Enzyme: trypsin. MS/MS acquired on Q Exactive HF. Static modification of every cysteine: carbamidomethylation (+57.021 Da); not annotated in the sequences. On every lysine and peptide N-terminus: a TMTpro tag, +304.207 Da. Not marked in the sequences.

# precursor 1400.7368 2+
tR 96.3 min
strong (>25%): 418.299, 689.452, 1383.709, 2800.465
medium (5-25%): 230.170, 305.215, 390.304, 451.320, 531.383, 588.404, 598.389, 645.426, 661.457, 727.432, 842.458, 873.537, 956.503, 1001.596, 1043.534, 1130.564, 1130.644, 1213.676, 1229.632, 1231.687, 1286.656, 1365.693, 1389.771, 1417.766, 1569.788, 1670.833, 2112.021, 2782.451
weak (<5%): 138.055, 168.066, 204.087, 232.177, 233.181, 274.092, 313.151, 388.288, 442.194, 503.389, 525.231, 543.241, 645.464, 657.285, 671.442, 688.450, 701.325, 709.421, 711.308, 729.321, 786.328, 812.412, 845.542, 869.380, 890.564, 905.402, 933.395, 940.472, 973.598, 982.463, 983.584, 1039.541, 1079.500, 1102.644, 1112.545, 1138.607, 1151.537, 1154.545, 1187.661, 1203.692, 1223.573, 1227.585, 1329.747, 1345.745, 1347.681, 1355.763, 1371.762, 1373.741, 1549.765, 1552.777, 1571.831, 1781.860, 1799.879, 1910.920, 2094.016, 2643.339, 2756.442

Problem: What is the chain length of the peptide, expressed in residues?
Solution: It has 20 residues.

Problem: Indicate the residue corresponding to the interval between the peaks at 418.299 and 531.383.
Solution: The step is 113.084; leucine or isoleucine (L/I) has residue mass 113.084 and matches it.

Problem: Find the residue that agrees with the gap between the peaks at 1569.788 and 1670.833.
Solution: The gap amounts to 101.045; the matching residue is threonine (T) at residue mass 101.048.

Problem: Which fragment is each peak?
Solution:
intact tag 305.215
int(PSQ) 313.151
a1 390.304
b1 418.299
int(PSQE) 442.194
y1 451.320
a2 503.389
b2 531.383
int(PSQET) 543.241
b3 588.404
y2 598.389
a4 661.457
b4-H2O 671.442
b4 689.452
y3-H2O 709.421
y3 727.432
int(PSQETW) 729.321
y4 842.458
a6 845.542
b6 873.537
y5 956.503
a7 973.598
b7-H2O 983.584
b7 1001.596
y6 1043.534
a8 1102.644
y7-H2O 1112.545
y7 1130.564
b8 1130.644
a9 1203.692
b9-H2O 1213.676
y8 1229.632
b9 1231.687
y9 1286.656
y10-H2O 1365.693
y10 1383.709
a10 1389.771
b10 1417.766
y11 1569.788
b12 1571.831
y12 1670.833
y13-H2O 1781.860
y13 1799.879
y14-NH3 1910.920
y16-H2O 2094.016
y16 2112.021
precursor 2800.465

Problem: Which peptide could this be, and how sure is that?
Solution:
1) LLGTPSQETWPGVSSNDEFK: 99%